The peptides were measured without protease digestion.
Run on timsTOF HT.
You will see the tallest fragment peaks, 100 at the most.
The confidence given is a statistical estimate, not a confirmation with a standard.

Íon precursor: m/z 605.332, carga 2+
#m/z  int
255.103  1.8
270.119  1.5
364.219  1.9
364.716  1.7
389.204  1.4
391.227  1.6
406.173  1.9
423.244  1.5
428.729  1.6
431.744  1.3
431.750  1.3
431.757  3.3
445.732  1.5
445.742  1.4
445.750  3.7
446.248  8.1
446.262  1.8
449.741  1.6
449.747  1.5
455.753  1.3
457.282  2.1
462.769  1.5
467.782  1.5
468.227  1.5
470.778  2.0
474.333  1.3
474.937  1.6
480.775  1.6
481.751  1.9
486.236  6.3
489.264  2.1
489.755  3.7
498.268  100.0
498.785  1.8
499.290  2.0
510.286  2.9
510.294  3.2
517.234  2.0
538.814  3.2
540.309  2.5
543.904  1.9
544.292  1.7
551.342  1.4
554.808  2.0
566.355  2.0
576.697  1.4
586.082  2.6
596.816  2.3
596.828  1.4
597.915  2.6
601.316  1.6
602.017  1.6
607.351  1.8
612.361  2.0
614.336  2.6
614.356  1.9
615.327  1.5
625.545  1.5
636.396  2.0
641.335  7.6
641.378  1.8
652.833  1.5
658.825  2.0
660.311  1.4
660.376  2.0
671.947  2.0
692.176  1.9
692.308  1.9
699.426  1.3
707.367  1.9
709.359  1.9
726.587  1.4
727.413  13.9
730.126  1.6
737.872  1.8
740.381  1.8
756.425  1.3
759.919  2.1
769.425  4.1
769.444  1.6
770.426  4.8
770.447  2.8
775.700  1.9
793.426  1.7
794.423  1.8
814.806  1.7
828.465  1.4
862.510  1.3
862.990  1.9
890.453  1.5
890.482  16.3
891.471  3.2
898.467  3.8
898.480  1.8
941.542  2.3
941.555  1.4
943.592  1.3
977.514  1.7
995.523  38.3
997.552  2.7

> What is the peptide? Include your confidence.
1. TIPEKMKLYS (0.99)

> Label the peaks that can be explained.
[(449.741, "y7++"), (462.769, "b8-NH3++"), (486.236, "internal PEKM"), (489.264, "y8-H2O++"), (489.755, "y8-NH3++"), (498.268, "y8++"), (510.294, "y4"), (544.292, "b9-NH3++"), (554.808, "y9++"), (596.816, "precursor-NH3++"), (614.336, "internal PEKMK"), (641.335, "y5"), (769.425, "y6"), (828.465, "b7"), (898.467, "y7"), (941.555, "b8"), (977.514, "y8-H2O"), (995.523, "y8")]

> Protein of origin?
Glutathione S-transferase Mu 1 (Gstm1, P10649), residues 130 to 139.